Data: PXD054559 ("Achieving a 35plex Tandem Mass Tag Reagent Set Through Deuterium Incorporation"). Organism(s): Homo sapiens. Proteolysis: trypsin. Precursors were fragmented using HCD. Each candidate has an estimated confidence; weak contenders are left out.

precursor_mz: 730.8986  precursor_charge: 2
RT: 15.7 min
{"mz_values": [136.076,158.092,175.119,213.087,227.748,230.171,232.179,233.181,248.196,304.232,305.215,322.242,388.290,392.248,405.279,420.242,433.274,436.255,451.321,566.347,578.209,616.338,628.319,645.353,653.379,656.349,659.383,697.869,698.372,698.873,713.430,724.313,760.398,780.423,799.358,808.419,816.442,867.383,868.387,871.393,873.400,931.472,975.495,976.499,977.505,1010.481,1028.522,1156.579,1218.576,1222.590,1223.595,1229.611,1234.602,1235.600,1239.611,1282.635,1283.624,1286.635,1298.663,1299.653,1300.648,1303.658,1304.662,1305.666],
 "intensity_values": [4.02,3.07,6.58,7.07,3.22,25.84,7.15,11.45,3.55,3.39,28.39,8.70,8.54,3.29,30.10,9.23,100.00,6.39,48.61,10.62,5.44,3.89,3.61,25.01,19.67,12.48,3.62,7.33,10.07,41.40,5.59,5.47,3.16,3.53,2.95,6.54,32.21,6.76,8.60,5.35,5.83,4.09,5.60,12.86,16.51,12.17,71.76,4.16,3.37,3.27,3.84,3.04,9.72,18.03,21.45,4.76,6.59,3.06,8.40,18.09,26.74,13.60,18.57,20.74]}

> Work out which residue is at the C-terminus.
It is lysine (K).

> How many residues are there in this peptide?
7 amino acid residues.

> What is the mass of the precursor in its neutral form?
1459.783 Da, where the mass equals 2 times (m/z − 1.00728).

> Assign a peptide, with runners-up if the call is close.
(+304.21)-QPDYSDK(+304.21)
Assignment confidence: near certain, 99%
Other candidates: nothing close

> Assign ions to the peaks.
| m/z | ion |
|---|---|
| 136.076 | imm. Y |
| 213.087 | internal PD |
| 305.215 | intact tag |
| 405.279 | a(1) |
| 433.274 | b(1) |
| 451.321 | y(1) |
| 566.347 | y(2) |
| 578.209 | internal PDYSD |
| 645.353 | b(3) |
| 653.379 | y(3) |
| 780.423 | a(4) |
| 808.419 | b(4) |
| 816.442 | y(4) |
| 931.472 | y(5) |
| 1010.481 | b(6) |
| 1028.522 | y(6) |

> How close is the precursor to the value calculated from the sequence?
theoretical_mz=730.8975; error=+1.5 ppm.

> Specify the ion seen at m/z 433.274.
The peak at m/z 433.274 is b(1): the first residue (Q), charge 1+.